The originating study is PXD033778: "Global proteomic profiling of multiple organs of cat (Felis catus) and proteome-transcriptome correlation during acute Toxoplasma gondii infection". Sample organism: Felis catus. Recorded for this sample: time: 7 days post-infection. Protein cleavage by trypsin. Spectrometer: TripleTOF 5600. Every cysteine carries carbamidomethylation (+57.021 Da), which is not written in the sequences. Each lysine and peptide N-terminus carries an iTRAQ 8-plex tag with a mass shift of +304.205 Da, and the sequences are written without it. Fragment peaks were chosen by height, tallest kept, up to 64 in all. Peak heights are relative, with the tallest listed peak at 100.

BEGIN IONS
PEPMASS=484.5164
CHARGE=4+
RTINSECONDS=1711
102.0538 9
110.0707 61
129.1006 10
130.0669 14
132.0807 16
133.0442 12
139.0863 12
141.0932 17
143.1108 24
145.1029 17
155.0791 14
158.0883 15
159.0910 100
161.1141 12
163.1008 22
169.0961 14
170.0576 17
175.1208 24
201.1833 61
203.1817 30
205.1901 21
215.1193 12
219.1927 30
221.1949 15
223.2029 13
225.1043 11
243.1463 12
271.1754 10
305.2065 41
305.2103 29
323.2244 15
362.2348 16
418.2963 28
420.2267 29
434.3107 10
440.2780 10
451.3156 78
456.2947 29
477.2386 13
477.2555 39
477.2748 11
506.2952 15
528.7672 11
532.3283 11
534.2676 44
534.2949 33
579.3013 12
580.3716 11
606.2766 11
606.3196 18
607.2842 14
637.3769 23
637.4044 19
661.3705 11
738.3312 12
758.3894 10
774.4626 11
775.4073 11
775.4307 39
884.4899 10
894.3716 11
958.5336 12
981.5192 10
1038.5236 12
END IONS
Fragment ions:
immonium W	159.0910
y1	451.3156
immonium H	110.0707
b4	775.4307
cleaved tag	305.2103
b1	418.2963
y2	637.4044
b7-H2O	1038.5236
b7 2+	528.7672
b3	661.3705
b4-NH3	758.3894
b6-H2O	981.5192
immonium E	102.0538
Best candidate: LNENHSGELWK
How sure: 0.99
Modified residues: only the fixed ones
Formula: C72[13C]14H135N23[15N]2O25
Intensity explained: 31%
Observed mass: 1934.036 Da
Residues whose order the peaks leave open: N2-E3, H5-G7, E8-L9